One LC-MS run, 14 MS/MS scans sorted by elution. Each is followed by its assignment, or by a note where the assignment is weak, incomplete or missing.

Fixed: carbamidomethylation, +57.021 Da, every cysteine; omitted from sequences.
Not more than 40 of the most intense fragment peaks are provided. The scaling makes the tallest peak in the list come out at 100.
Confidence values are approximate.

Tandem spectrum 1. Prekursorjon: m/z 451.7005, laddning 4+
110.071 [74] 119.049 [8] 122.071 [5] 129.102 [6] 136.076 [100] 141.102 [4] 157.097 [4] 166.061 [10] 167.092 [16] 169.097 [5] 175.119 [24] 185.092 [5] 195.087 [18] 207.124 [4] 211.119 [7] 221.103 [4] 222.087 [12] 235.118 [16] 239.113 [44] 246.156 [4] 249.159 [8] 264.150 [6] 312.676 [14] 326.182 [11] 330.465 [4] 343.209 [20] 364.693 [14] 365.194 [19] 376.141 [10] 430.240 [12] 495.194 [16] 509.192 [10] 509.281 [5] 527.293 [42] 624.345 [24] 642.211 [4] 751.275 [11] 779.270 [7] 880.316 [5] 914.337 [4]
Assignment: THPHSCCHYPPSPAR, 0.99
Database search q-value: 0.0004
Assigned peaks: immonium H 110.071 | immonium Y 136.076 | int. PA-CO 141.102 | int. PS-CO 157.097 | int. PA 169.097 | y1 175.119 | int. PS 185.092 | int. HP-CO 207.124 | a2 211.119 | b2-H2O 221.103 | int. HP 235.118 | b2 239.113 | y2 246.156 | y5^2 264.150 | y6^2 312.676 | y3-NH3 326.182 | y3 343.209 | y4 430.240 | b8^2 509.192 | y5-H2O 509.281 | y5 527.293 | y6 624.345 | int. PHSCC 642.211 | int. PHSCCH 779.270 | b7 880.316

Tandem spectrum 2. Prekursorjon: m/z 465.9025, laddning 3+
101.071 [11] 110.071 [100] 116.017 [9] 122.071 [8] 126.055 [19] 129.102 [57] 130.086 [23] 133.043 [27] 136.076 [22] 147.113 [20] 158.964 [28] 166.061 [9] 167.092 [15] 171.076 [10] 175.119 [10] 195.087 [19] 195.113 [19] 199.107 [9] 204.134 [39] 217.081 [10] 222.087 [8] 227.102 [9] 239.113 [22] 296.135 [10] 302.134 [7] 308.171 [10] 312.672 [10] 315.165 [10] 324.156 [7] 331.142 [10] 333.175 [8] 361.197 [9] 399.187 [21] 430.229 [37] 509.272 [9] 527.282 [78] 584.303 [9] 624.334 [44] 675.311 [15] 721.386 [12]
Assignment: TDKLGCPPPPEGK, 0.99
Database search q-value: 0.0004
Source protein: Histidine-rich glycoprotein (Hrg, Q9ESB3)
Assigned peaks: y1-H2O 129.102 | y1-NH3 130.086 | immonium C(cam) 133.043 | y1 147.113 | y3^2 167.092 | int. PP 195.113 | int. PE-CO 199.107 | y2 204.134 | b2 217.081 | int. PE 227.102 | y6^2 312.672 | y3-H2O 315.165 | int. PPE 324.156 | int. LGC 331.142 | y3 333.175 | y7^2 361.197 | y4 430.229 | y5-H2O 509.272 | y5 527.282 | y6 624.334 | b6 675.311 | y7 721.386

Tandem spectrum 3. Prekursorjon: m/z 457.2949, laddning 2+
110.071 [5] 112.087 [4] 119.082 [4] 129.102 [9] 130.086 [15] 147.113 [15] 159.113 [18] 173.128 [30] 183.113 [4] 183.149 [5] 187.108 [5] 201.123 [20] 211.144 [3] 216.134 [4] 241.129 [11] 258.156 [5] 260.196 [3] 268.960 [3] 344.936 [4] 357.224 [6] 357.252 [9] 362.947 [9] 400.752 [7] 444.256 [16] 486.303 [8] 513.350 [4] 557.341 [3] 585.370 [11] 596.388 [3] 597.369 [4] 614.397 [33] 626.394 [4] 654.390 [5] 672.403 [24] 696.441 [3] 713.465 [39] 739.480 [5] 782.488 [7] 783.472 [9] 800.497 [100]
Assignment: ISVTRPLK, 0.99
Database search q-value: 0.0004
Assigned peaks: immonium R-NH3 112.087 | y1-H2O 129.102 | y1-NH3 130.086 | y1 147.113 | int. SV-CO 159.113 | a2 173.128 | b2-H2O 183.113 | int. PL-CO 183.149 | int. SV 187.108 | b2 201.123 | int. PL 211.144 | int. TR 258.156 | y2 260.196 | int. VTR 357.224 | y3 357.252 | y7^2 400.752 | int. SVTR 444.256 | y4 513.350 | b5 557.341 | y5-H2O 596.388 | y5-NH3 597.369 | y5 614.397 | a6 626.394 | b6 654.390 | y6-NH3 696.441 | y6 713.465 | y7-H2O 782.488 | y7-NH3 783.472 | y7 800.497

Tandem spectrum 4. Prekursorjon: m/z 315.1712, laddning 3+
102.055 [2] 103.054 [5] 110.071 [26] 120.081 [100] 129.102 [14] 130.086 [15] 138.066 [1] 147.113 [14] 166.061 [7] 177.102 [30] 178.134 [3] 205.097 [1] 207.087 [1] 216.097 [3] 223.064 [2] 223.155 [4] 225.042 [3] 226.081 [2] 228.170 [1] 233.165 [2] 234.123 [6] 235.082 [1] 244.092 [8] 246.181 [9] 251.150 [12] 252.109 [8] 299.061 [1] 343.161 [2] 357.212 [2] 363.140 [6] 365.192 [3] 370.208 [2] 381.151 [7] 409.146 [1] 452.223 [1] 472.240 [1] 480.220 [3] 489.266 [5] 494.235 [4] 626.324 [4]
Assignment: GFLHNEVK, 0.99
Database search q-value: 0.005
Source protein: Proteoglycan 4 (Prg4, Q9JM99)
Assigned peaks: immonium E 102.055 | immonium H 110.071 | immonium F 120.081 | y1-H2O 129.102 | y1-NH3 130.086 | y1 147.113 | a2 177.102 | b2 205.097 | int. NE-CO 216.097 | int. LH-CO 223.155 | int. NE-H2O 226.081 | y2-H2O 228.170 | int. NE 244.092 | y2 246.181 | int. LH 251.150 | int. HN 252.109 | int. NEV 343.161 | y3-H2O 357.212 | int. HNE-H2O 363.140 | int. LHN 365.192 | y6^2 370.208 | int. HNE 381.151 | y4-NH3 472.240 | int. HNEV 480.220 | y4 489.266 | int. LHNE 494.235 | y5 626.324

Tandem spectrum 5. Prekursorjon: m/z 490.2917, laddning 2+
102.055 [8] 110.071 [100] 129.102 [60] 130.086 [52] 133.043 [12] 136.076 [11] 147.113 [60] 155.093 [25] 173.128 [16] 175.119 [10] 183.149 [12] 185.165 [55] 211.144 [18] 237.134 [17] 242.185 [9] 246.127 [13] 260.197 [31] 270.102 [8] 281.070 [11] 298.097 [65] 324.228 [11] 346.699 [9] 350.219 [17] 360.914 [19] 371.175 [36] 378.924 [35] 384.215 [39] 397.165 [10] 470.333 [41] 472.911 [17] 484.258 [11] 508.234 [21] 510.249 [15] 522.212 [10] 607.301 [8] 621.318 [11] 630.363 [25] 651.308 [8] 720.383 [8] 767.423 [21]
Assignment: IVHCPILK, 0.99
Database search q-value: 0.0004
Source protein: Retinoic acid receptor responder protein 2 (Rarres2, Q9DD06)
Assigned peaks: immonium H 110.071 | y1-H2O 129.102 | y1-NH3 130.086 | immonium C(cam) 133.043 | y1 147.113 | int. PI-CO 183.149 | a2 185.165 | int. PI 211.144 | int. VH 237.134 | y2-H2O 242.185 | y2 260.197 | int. HC-CO 270.102 | int. HC 298.097 | int. PIL 324.228 | b3 350.219 | int. CPI 371.175 | y6^2 384.215 | int. VHC 397.165 | y4 470.333 | int. CPIL 484.258 | int. HCPI 508.234 | b4 510.249 | b5 607.301 | y5 630.363 | b6 720.383 | y6 767.423

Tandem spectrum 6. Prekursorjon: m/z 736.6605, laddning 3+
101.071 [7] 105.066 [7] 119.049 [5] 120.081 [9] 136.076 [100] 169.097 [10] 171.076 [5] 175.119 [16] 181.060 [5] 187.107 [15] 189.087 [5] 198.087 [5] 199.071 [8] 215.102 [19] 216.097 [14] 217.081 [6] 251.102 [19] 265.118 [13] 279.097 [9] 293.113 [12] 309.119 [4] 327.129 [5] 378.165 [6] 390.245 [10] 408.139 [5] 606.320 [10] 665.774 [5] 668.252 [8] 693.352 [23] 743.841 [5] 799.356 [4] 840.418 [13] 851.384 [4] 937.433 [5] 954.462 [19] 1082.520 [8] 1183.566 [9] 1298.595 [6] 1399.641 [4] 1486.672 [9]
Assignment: VDYESQSTDTQNFSSESKR, 0.99
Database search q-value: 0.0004
Source protein: Insulin-like growth factor-binding protein 3 (Igfbp3, P47878)
Assigned peaks: immonium Q 101.071 | immonium F 120.081 | immonium Y 136.076 | int. ST-H2O 171.076 | y1 175.119 | a2 187.107 | int. ST 189.087 | int. SQ-H2O 198.087 | int. ES-H2O 199.071 | b2 215.102 | int. SQ 216.097 | int. ES 217.081 | int. DY-CO 251.102 | int. YE-CO 265.118 | int. DY 279.097 | int. YE 293.113 | b3 378.165 | y3 390.245 | int. DYE 408.139 | y5 606.320 | y6 693.352 | y13^2 743.841 | y14-NH3^2 799.356 | y7 840.418 | y15^2 851.384 | y8-NH3 937.433 | y8 954.462 | y9 1082.520 | y10 1183.566 | y11 1298.595 | y12 1399.641 | y13 1486.672

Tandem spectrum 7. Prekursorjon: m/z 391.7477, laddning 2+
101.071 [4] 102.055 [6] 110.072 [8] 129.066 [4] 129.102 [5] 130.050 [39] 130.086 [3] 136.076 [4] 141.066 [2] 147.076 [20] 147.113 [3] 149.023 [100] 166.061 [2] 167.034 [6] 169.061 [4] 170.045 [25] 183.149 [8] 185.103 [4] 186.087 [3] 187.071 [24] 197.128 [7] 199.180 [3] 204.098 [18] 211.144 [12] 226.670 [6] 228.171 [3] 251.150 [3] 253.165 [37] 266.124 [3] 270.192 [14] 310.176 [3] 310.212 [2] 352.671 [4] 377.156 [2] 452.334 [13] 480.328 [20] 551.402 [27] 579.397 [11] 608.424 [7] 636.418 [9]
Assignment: IRPLVGQ, 0.98
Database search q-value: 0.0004
Source protein: Fibrinogen alpha chain (Fga, E9PV24)
Assigned peaks: immonium Q 101.071 | y1-H2O 129.066 | y1-NH3 130.050 | y1 147.076 | int. PL-CO 183.149 | y2-H2O 186.087 | y2-NH3 187.071 | y2 204.098 | int. PL 211.144 | b2-NH3 253.165 | b2 270.192 | int. PLV 310.212 | a4 452.334 | b4 480.328 | a5 551.402 | b5 579.397 | a6 608.424 | b6 636.418

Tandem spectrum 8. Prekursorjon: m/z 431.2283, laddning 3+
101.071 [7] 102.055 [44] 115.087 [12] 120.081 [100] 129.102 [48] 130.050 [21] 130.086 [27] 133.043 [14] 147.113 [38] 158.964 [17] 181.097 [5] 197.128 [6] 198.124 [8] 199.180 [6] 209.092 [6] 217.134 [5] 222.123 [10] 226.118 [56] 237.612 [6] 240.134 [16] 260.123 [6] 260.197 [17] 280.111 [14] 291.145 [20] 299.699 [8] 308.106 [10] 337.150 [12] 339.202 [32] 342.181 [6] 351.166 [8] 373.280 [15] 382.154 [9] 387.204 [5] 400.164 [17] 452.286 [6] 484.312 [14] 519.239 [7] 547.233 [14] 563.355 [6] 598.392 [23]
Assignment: EKCFEPQLLK, 0.90
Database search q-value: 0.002
Source protein: Coagulation factor XII (F12, Q80YC5)
Assigned peaks: immonium Q 101.071 | a1 102.055 | immonium F 120.081 | y1-H2O 129.102 | y1-NH3 130.086 | immonium C(cam) 133.043 | y1 147.113 | int. PQ-CO 198.124 | int. PQ 226.118 | b2-H2O 240.134 | y2 260.197 | int. CF-CO 280.111 | y5^2 299.699 | int. CF 308.106 | int. PQL 339.202 | y3 373.280 | b3-H2O 400.164 | int. PQLL 452.286 | y4-NH3 484.312 | b4-H2O 547.233 | y5 598.392

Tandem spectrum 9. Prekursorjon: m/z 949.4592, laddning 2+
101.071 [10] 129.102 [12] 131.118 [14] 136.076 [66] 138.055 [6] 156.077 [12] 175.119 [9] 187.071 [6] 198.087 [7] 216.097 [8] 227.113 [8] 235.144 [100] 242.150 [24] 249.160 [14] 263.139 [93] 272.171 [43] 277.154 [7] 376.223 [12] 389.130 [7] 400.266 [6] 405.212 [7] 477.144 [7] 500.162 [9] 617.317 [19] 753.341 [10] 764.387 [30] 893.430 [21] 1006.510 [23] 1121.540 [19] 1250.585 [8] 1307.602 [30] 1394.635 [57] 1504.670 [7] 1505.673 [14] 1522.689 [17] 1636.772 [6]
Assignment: VYIQSGEDIEFGCKPR, 0.99
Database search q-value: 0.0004
Source protein: Complement factor H-related 1 (Cfhr1, Q61406)
Assigned peaks: immonium Q 101.071 | immonium Y 136.076 | y1 175.119 | int. GE 187.071 | int. QS-H2O 198.087 | int. QS 216.097 | a2 235.144 | int. IQ 242.150 | int. YI-CO 249.160 | b2 263.139 | y2 272.171 | int. YI 277.154 | b3 376.223 | int. SGED 389.130 | y3 400.266 | int. YIQ 405.212 | y5 617.317 | y13-NH3^2 753.341 | y6 764.387 | y7 893.430 | y8 1006.510 | y9 1121.540 | y10 1250.585 | y11 1307.602 | y12 1394.635 | y13-H2O 1504.670 | y13-NH3 1505.673 | y13 1522.689

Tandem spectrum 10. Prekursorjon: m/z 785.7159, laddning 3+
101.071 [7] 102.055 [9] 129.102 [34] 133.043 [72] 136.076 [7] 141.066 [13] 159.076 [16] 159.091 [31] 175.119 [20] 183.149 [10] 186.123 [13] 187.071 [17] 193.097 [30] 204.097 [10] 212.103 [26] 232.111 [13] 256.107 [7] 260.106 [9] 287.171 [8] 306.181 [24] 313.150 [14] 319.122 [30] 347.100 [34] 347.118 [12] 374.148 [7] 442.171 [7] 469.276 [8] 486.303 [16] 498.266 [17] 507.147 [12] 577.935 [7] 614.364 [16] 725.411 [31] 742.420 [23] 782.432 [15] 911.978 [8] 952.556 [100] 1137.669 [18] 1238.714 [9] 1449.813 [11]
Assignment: GECWCVNPNTGKPIQGAPTIR, 0.99
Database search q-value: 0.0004
Source protein: Insulin-like growth factor-binding protein 2 (Igfbp2, P47877)
Assigned peaks: immonium Q 101.071 | immonium E 102.055 | immonium C(cam) 133.043 | a2 159.076 | immonium W 159.091 | y1 175.119 | y3-H2O^2 186.123 | b2 187.071 | int. NP 212.103 | int. CV-CO 232.111 | int. CV 260.106 | int. TGK 287.171 | int. PNT 313.150 | int. CW-CO 319.122 | b3 347.100 | int. CW 347.118 | int. CVN 374.148 | y4-NH3 469.276 | y4 486.303 | int. PNTGK 498.266 | int. CWC 507.147 | y6 614.364 | y14^2 725.411 | y7 742.420 | y15^2 782.432 | y17^2 911.978 | y9 952.556 | y11 1137.669 | y12 1238.714 | y14 1449.813

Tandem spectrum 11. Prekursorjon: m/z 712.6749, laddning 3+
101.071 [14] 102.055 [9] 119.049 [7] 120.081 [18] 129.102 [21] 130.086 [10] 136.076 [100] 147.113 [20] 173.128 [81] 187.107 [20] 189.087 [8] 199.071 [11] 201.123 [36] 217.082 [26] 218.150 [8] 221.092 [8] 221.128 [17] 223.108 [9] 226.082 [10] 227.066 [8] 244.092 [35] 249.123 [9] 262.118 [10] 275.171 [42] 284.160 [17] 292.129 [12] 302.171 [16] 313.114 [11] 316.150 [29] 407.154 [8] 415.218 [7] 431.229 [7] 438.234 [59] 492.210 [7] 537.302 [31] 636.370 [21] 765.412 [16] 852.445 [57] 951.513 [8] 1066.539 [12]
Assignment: SLTFNESYQDVSEVVYGAK, 0.99
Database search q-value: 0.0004
Source protein: Antithrombin-III (Serpinc1, P32261)
Assigned peaks: immonium Q 101.071 | immonium E 102.055 | immonium F 120.081 | y1-H2O 129.102 | y1-NH3 130.086 | immonium Y 136.076 | y1 147.113 | a2 173.128 | int. VS 187.107 | int. ES-CO 189.087 | int. ES-H2O 199.071 | b2 201.123 | int. ES 217.082 | y2 218.150 | int. YG 221.092 | int. TF-CO 221.128 | int. NE-H2O 226.082 | int. NE 244.092 | int. TF 249.123 | int. FN 262.118 | y3 275.171 | b3-H2O 284.160 | int. YQ 292.129 | b3 302.171 | int. VSE 316.150 | int. YQD 407.154 | int. VSEV 415.218 | b4-H2O 431.229 | y4 438.234 | int. TFNE 492.210 | y5 537.302 | y6 636.370 | y7 765.412 | y8 852.445 | y9 951.513 | y10 1066.539

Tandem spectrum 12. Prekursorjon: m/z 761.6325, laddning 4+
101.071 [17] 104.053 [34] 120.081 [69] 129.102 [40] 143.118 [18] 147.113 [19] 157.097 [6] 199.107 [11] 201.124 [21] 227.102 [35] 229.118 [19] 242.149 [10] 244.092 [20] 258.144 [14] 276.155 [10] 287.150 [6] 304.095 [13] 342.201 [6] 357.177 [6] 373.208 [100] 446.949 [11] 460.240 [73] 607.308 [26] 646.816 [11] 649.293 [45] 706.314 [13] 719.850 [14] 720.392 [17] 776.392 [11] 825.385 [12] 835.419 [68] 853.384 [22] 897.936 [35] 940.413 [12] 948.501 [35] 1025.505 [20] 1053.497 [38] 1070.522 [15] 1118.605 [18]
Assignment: FRTEDGFSLKEQLQDMGLIDLFSPEK, 0.99
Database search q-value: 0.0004
Source protein: Antithrombin-III (Serpinc1, P32261)
Assigned peaks: immonium Q 101.071 | immonium M 104.053 | immonium F 120.081 | y1-H2O 129.102 | y1 147.113 | int. PE-CO 199.107 | int. SL 201.124 | int. PE 227.102 | int. ID 229.118 | int. QL 242.149 | int. QD 244.092 | y2-H2O 258.144 | y2 276.155 | b2-NH3 287.150 | int. DMG 304.095 | int. LID 342.201 | int. LQD 357.177 | y3 373.208 | y4 460.240 | y5 607.308 | b11-H2O^2 646.816 | b5 649.293 | b6 706.314 | b12^2 719.850 | y6 720.392 | b13^2 776.392 | a7 825.385 | y7 835.419 | b7 853.384 | b15^2 897.936 | b8 940.413 | y8 948.501 | a9 1025.505 | b9 1053.497 | y10 1118.605

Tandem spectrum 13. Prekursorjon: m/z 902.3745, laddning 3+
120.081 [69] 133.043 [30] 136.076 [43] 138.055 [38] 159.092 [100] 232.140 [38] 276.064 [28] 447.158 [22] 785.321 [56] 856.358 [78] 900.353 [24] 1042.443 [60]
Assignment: CPTGYTGYFCDLDLWATCYEGR, 0.60; or something unlisted, 0.40
Assigned peaks: immonium F 120.081 | a1 133.043 | immonium Y 136.076 | immonium W 159.092 | y2 232.140 | int. CD 276.064 | y6 785.321 | y7 856.358 | b8 900.353 | y8 1042.443

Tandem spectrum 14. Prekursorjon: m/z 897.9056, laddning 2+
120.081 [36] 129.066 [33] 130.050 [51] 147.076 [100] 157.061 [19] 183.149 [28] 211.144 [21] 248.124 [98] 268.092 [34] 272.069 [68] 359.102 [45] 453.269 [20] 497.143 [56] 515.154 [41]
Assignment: (-17.03)-QCSSSPLLEACAFLTQ, 0.90
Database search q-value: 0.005
Source protein: Lactotransferrin (Ltf, P08071)
Assigned peaks: immonium F 120.081 | y1-H2O 129.066 | y1-NH3 130.050 | y1 147.076 | int. PL-CO 183.149 | int. PL 211.144 | y2 248.124 | b2 272.069 | b3 359.102 | int. PLLE 453.269 | b5-H2O 515.154

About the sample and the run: Species of origin: Mus musculus. The study used heparin affinity proteomics to identify heparin-binding proteins in pancreas and plasma of normal mice and mice with caerulein-induced acute pancreatitis. This dataset covers the heparin-bound fraction of plasma from normal mice and mice with acute pancreatitis. Sample details: strain: CD1; material: plasma; extract: heparin-bound fraction; health: normal pancreas. Proteins were cut into peptides with trypsin. Instrument for these spectra: Q Exactive.